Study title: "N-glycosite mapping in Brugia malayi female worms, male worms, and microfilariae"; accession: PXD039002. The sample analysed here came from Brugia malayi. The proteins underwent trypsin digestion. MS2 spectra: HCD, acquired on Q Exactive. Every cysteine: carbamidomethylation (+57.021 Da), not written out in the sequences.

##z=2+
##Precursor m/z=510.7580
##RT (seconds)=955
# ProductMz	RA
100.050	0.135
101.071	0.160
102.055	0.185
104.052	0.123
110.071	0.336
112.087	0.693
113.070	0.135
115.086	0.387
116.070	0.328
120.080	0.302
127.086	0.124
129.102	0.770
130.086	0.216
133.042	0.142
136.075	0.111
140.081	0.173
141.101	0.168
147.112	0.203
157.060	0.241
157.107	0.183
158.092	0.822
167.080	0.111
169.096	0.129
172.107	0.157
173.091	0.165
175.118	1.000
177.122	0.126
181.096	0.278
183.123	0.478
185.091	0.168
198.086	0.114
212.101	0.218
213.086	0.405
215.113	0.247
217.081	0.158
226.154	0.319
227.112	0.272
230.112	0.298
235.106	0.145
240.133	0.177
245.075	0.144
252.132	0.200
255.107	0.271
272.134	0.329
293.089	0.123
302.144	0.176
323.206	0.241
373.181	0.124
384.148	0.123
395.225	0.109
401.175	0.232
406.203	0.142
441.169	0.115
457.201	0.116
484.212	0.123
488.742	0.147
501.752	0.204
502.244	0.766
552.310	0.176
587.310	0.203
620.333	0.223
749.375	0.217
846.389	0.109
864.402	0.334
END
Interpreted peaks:
| m/z | ion |
|---|---|
| 102.055 | imm E |
| 112.087 | imm R-NH3 |
| 157.107 | y1-H2O |
| 158.092 | y1-NH3 |
| 175.118 | y1 |
| 215.113 | y2-NH3 |
| 255.107 | b2-NH3 |
| 272.134 | b2 |
| 302.144 | y3-NH3 |
| 373.181 | a3 |
| 384.148 | b3-NH3 |
| 401.175 | b3 |
| 406.203 | y4 |
| 484.212 | b4-H2O |
| 501.752 | prec-H2O^2 |
| 502.244 | prec-NH3^2 |
| 620.333 | y6 |
| 749.375 | y7 |
| 846.389 | b8 |
| 864.402 | y8 |
Candidate: RDETISSGR [confident]
PTMs: none
Formula: C39H69N15O17
Calculated monoisotopic mass: 1019.4996 Da
Precursor mass error: +1.8 ppm
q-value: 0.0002
Protein: alpha-glucosidase (Bma-atgp-2, A0A0H5SMG8)
Measured neutral mass: 1019.501 Da
Order taken from the database: T4-I5, S6-G8